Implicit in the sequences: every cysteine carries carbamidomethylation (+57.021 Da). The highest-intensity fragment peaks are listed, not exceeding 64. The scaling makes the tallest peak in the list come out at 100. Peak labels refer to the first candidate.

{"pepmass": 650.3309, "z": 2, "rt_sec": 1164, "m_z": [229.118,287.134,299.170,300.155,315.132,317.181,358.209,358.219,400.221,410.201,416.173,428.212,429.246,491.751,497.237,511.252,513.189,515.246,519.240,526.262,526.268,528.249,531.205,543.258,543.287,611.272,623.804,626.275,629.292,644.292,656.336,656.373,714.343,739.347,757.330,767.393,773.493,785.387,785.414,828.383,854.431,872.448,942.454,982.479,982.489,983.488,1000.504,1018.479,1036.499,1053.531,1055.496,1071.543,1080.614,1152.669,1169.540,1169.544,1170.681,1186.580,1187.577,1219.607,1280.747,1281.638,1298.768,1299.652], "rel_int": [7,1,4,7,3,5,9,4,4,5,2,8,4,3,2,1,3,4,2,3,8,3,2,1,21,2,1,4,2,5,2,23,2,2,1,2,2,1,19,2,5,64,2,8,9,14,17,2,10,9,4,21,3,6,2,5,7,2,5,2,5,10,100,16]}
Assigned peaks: 358.209 y3 +NPK; 429.246 y4 +A; 543.287 y5 +N; 656.373 y6 +I; 785.414 y7 +E; 872.448 y8 +S; 1000.504 y9 +Q; 1071.543 y10 +A; 1186.580 y11 +D; 229.118 b2 +LD; 300.155 b3 +A; 428.212 b4 +Q; 515.246 b5 +S; 644.292 b6 +E; 942.454 b9 +INA; 526.262 y5-NH3; 854.431 y8-H2O; 982.489 y9-H2O; 983.488 y9-NH3; 491.751 y9-H2O++; 1053.531 y10-H2O; 1169.544 y11-NH3; 410.201 b4-H2O; 497.237 b5-H2O; 626.275 b6-H2O; 400.221 a4; 1299.652 precursor; 287.134 AQS internal; 299.170 INA internal; 315.132 DAQ internal
Peptide call: LDAQSEINANPK, very strong
Theoretical neutral mass: 1298.6466 Da | Order not fixed by the main ion series: N10-K12

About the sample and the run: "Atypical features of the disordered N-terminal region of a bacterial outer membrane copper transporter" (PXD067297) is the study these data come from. Derived from Caulobacter vibrioides NA1000. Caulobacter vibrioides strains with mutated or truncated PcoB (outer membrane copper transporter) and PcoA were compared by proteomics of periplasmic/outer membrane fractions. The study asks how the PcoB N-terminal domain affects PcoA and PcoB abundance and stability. Recorded for this sample: strain: NA1000; medium: PYE. Digested with trypsin. Spectra were acquired on timsTOF Pro.